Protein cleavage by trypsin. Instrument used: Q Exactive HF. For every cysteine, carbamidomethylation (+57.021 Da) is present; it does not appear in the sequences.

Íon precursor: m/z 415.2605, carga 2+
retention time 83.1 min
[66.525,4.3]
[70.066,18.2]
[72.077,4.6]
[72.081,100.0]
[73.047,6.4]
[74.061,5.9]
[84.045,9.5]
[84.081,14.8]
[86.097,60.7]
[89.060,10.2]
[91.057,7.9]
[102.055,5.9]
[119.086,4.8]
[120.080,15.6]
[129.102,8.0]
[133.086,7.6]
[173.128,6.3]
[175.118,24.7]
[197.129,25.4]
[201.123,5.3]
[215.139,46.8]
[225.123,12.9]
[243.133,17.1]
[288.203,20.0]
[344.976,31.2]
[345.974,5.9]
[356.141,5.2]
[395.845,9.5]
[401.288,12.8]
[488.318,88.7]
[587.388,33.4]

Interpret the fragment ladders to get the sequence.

With m/z 415.2605 and charge 2+, the precursor has a neutral mass of 828.506 Da.

y ladder as read from the C-terminus, with water plus a proton (19.018) as the base:
y1 175.118: +156.100 = R
y2 288.203: +113.085 = L/I
y3 401.288: +113.085 = L/I
y4 488.318: +87.030 = S
y5 587.388: +99.070 = V
Last y -> MH+ (whole peptide): 242.13 = a gap consistent with E + L/I, or K + N

Partial sequence: (242.13 Da)VSLLR. Leu and Ile weigh the same, so both are written L.

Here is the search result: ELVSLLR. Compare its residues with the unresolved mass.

- EL: calculated 242.127, observed 242.13
The whole peptide comes to 828.507 Da, against 828.506 measured.

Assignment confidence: confident
Peak assignments:
72.081: imm(V)
84.045: imm(E-H2O)
86.097: imm(L/I)
102.055: a1+
173.128: SL-CO internal
175.118: y1+
201.123: SL internal
215.139: a2+
225.123: b2-H2O+
243.133: b2+
288.203: y2+
401.288: y3+
488.318: y4+
587.388: y5+